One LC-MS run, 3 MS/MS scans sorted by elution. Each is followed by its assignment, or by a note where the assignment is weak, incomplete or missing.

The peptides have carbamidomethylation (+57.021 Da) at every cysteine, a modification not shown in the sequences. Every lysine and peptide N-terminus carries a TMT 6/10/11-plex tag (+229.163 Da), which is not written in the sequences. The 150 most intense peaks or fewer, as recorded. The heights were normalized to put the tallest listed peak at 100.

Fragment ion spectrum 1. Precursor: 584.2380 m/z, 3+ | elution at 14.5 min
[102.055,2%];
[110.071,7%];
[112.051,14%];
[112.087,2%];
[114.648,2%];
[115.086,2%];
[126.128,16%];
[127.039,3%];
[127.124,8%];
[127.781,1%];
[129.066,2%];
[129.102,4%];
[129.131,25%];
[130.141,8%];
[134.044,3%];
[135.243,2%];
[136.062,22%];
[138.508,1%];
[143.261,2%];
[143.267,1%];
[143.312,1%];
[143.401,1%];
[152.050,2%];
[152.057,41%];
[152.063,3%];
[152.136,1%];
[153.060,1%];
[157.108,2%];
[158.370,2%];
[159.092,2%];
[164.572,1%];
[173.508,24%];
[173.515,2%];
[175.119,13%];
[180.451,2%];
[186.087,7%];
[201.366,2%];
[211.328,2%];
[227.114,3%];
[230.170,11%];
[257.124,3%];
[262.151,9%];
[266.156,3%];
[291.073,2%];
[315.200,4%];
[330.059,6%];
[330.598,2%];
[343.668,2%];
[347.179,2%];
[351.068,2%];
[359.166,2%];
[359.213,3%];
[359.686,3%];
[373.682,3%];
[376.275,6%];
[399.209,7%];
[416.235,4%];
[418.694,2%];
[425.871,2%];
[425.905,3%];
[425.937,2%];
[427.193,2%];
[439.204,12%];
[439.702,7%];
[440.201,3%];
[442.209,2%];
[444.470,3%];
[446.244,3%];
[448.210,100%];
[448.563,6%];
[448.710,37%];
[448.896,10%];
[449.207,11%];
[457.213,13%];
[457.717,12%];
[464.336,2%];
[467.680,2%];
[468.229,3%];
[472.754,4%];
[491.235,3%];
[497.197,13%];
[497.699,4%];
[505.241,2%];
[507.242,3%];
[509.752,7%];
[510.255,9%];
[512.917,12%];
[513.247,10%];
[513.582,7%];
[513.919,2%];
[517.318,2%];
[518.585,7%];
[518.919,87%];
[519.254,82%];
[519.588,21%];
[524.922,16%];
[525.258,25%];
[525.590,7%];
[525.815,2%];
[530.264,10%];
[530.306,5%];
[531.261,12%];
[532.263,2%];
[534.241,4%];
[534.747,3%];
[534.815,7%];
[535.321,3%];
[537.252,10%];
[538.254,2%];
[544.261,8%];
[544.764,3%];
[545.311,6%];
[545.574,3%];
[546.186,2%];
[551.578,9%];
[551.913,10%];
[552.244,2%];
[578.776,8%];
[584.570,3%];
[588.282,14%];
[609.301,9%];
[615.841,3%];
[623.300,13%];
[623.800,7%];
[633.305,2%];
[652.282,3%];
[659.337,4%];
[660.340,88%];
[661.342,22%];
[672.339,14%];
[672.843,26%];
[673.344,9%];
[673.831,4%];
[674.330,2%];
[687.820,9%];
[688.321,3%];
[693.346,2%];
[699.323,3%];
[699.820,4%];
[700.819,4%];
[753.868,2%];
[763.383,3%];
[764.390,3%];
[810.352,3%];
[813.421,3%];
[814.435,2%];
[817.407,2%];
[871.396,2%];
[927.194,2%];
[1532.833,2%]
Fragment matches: y1 (175.119); y2 (262.151); y3 (399.209); y8++ (546.186); b1 (359.213); b2 (446.244); b3 (545.311); b4 (660.340); b7++ (509.752); y1-H2O (157.108); y4-H3PO4 (468.229); y8-H3PO4++ (497.197); b8-H3PO4++ (544.261); a3 (517.318); precursor-H3PO4+++ (551.578); int. DSR (359.166); imm E (102.055); imm H (110.071); imm R-NH3 (112.087); intact tag (230.170); tag reporter (126.128); tag reporter (127.124); tag reporter (129.131); tag reporter (130.141); y8-H3PO4++ isotope (497.699); b8-H3PO4++ isotope (544.764); precursor-H3PO4+++ isotope (551.913); precursor-H3PO4+++ 2nd isotope (552.244); b4 isotope (661.342)
Proposed peptides:
  ESVDSRDS(+79.97)S(+79.97)HSR: good
Calculated mass: 1749.6923 Da; Precursor neutral mass: 1749.692 Da; Order not fixed by the main ion series: S5-D7

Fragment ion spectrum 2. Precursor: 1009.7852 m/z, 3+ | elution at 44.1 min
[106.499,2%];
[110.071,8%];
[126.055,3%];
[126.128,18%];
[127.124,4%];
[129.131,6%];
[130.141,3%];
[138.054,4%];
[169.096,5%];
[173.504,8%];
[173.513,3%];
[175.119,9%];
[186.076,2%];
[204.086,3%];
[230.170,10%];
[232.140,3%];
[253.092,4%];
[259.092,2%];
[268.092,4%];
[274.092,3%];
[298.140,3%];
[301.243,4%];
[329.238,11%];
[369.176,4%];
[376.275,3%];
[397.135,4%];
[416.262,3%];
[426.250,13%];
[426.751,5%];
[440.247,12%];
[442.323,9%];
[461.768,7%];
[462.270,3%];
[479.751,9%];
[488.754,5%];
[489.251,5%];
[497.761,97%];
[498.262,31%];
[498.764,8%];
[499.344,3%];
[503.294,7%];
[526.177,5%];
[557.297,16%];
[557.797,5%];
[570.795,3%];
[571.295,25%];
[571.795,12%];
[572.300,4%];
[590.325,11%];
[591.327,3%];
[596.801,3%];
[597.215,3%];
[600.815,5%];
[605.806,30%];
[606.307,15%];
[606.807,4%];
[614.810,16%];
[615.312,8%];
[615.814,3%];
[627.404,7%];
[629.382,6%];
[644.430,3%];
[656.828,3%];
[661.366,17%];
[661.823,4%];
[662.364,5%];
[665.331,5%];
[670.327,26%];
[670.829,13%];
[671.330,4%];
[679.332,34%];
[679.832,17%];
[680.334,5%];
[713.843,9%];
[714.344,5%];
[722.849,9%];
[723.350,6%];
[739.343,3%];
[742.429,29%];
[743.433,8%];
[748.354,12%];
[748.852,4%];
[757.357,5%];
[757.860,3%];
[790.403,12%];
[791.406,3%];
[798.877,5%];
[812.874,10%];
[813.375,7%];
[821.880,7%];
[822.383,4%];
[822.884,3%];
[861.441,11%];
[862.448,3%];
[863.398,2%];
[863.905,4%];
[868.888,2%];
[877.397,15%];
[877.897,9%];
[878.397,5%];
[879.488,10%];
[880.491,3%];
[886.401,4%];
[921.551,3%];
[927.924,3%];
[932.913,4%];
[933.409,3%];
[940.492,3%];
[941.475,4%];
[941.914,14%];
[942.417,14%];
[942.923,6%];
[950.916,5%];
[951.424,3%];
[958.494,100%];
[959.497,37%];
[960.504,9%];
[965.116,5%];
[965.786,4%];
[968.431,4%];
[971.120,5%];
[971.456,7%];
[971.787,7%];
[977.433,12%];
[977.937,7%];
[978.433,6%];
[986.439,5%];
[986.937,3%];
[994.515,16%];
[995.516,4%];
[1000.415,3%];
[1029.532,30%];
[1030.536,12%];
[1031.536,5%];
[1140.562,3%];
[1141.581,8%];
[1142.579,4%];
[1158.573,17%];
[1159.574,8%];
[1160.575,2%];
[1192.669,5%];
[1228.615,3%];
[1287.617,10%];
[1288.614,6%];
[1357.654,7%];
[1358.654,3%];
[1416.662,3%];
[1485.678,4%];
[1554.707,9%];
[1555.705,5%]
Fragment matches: y1 (175.119); y4 (416.262); y5 (503.294); y6 (590.325); y7 (661.366); y8 (790.403); y9 (861.441); y10 (958.494); y10++ (479.751); y11 (1029.532); y12 (1158.573); y13 (1287.617); y14 (1416.662); b1 (329.238); b2 (442.323); b3 (499.344); b4 (627.404); b5 (742.429); b6 (879.488); b6++ (440.247); b7 (994.515); b7++ (497.761); b8 (1141.581); b8++ (571.295); b9 (1228.615); b9++ (614.810); b10 (1357.654); b10++ (679.332); b11++ (722.849); y10-H2O (940.492); y10-NH3 (941.475); y12-H2O (1140.562); y15-H3PO4 (1485.678); y19-H3PO4++ (968.431); b7-H2O++ (488.754); b7-NH3++ (489.251); b9-H2O++ (605.806); b10-H2O++ (670.327); b11-H2O++ (713.843); b12-H3PO4++ (757.357); b13-H3PO4++ (821.880); b14-H3PO4++ (886.401); b15-H3PO4++ (950.916); b16-H3PO4++ (986.439); a1 (301.243); int. AP (169.096); int. DH (253.092); int. EE (259.092); int. EAP (298.140); int. EAPA (369.176); imm H (110.071); intact tag (230.170); tag reporter (126.128); tag reporter (127.124); tag reporter (129.131); tag reporter (130.141); b7++ isotope (498.262); b7++ 2nd isotope (498.764); b8++ isotope (571.795); b8++ 2nd isotope (572.300); y6 isotope (591.327); b9-H2O++ isotope (606.307); b9-H2O++ 2nd isotope (606.807); b9++ isotope (615.312); b9++ 2nd isotope (615.814); y7 isotope (662.364); b10-H2O++ isotope (670.829); b10-H2O++ 2nd isotope (671.330); b10++ isotope (679.832); b10++ 2nd isotope (680.334); b11-H2O++ isotope (714.344); b11++ isotope (723.350); b5 isotope (743.433); b12-H3PO4++ isotope (757.860); y8 isotope (791.406); b13-H3PO4++ isotope (822.383); b13-H3PO4++ 2nd isotope (822.884); y9 isotope (862.448); b6 isotope (880.491); b15-H3PO4++ isotope (951.424); y10 isotope (959.497); y10 2nd isotope (960.504); b16-H3PO4++ isotope (986.937); b7 isotope (995.516); y11 isotope (1030.536); y11 2nd isotope (1031.536); b8 isotope (1142.579); y12 isotope (1159.574); y12 2nd isotope (1160.575); y13 isotope (1288.614); b10 isotope (1358.654)
Proposed peptides:
  VIGQDHDFSESS(+79.97)EEEAPAEASSGALR: tentative
  VIGQDHDFSES(+79.97)SEEEAPAEASSGALR: speculative
Localization is not certain.
Precursor neutral mass: 3026.334 Da

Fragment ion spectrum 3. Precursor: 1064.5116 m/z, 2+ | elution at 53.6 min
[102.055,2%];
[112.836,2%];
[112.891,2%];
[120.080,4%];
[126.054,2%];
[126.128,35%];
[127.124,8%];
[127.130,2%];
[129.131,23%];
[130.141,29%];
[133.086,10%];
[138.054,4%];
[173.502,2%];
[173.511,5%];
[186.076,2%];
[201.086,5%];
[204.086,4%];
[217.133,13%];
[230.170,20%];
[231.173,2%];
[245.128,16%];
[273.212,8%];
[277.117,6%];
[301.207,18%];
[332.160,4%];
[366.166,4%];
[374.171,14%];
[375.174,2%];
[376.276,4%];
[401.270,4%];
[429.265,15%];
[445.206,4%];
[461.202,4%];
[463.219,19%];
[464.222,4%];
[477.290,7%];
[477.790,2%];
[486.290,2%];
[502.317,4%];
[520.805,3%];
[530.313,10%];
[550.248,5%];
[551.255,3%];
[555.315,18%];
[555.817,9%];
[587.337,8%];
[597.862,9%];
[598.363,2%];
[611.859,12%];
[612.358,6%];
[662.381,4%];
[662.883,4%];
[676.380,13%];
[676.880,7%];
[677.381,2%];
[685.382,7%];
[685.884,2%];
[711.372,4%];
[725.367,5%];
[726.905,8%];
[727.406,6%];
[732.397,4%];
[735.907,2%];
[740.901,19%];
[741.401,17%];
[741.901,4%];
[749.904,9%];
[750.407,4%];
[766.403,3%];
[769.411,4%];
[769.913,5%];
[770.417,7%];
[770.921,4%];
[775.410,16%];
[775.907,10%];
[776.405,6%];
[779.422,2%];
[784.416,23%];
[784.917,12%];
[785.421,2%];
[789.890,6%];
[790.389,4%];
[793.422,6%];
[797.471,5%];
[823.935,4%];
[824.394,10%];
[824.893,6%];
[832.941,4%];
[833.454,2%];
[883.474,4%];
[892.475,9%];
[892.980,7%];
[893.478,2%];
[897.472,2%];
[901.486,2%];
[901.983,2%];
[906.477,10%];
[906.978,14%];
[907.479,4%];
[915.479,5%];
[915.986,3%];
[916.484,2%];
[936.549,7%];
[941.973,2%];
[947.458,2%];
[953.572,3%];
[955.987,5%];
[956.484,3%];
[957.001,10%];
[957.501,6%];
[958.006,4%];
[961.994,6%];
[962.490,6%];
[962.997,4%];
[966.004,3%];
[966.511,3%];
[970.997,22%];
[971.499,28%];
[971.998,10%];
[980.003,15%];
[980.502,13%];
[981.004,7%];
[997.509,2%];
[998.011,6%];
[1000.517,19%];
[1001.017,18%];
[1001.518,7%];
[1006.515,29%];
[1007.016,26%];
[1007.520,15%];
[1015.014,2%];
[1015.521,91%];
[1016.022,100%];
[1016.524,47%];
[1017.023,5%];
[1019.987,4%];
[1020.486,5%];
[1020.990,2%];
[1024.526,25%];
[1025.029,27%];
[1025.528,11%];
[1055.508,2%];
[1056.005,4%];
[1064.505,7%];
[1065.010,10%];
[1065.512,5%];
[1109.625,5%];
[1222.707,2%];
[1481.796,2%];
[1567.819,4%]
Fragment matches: y3 (366.166); y4 (463.219); y5 (550.248); b1 (301.207); b2 (429.265); b3 (530.313); b4 (587.337); b6 (797.471); b7 (953.572); b8++ (520.805); b11++ (725.367); b12++ (789.890); b16++ (1019.987); y2-H2O (201.086); y4-H2O (445.206); b7-NH3 (936.549); b9-H3PO4 (1109.625); b9-H3PO4++ (555.315); b10-H3PO4 (1222.707); b10-H3PO4++ (611.859); b11-H3PO4++ (676.380); b12-H3PO4++ (740.901); b13-H3PO4 (1567.819); b13-H3PO4++ (784.416); b13-H2O++ (824.394); b14-H3PO4++ (832.941); b15-H3PO4++ (906.477); b16-H3PO4++ (970.997); a1 (273.212); a2 (401.270); a3 (502.317); precursor-H3PO4++ (1015.521); precursor-H2O++ (1055.508); precursor-NH3++ (1056.005); precursor++ (1064.505); int. PF-CO (217.133); int. PF (245.128); int. FE (277.117); int. SPF (332.160); int. PFE (374.171); int. ESPF (461.202); imm E (102.055); imm F (120.080); intact tag (230.170); tag reporter (126.128); tag reporter (127.124); tag reporter (127.130); tag reporter (129.131); tag reporter (130.141); intact tag isotope (231.173); int. PFE isotope (375.174); y4 isotope (464.222); y5 isotope (551.255); b9-H3PO4++ isotope (555.817); b10-H3PO4++ isotope (612.358); b11-H3PO4++ isotope (676.880); b11-H3PO4++ 2nd isotope (677.381); b12-H3PO4++ isotope (741.401); b12-H3PO4++ 2nd isotope (741.901); b13-H3PO4++ isotope (784.917); b13-H3PO4++ 2nd isotope (785.421); b12++ isotope (790.389); b13-H2O++ isotope (824.893); b15-H3PO4++ isotope (906.978); b15-H3PO4++ 2nd isotope (907.479); b16-H3PO4++ isotope (971.499); b16-H3PO4++ 2nd isotope (971.998); precursor-H3PO4++ isotope (1016.022); precursor-H3PO4++ 2nd isotope (1016.524); precursor-H3PO4++ 3rd isotope (1017.023); b16++ isotope (1020.486); b16++ 2nd isotope (1020.990); precursor++ isotope (1065.010); precursor++ 2nd isotope (1065.512)
Proposed peptides:
  AQTGPLRSS(+79.97)LEESPFEA: good
  AQTGPLRS(+79.97)SLEESPFEA: speculative
Localization is not certain.
Calculated mass: 2127.0088 Da; Precursor neutral mass: 2127.009 Da; Order not fixed by the main ion series: P5-L6, S9-E11, F15-E16

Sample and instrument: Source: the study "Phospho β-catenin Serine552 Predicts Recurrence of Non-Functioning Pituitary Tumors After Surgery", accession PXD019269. The sample material stems from Homo sapiens. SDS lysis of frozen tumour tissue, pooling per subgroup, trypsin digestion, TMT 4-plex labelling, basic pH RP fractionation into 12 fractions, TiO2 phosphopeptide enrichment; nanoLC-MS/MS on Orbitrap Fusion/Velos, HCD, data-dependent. Conditions of this sample: material: pituitary tumour tissue; clinical group: non-functioning pituitary tumour; extract: TiO2 phosphopeptide enrichment; tmt channels: non-invasive/non-recurrent (126), invasive (127, 129), recurrent (130); fraction: bRPLC fraction 7. Protein cleavage by trypsin. Fragmentation technique: HCD.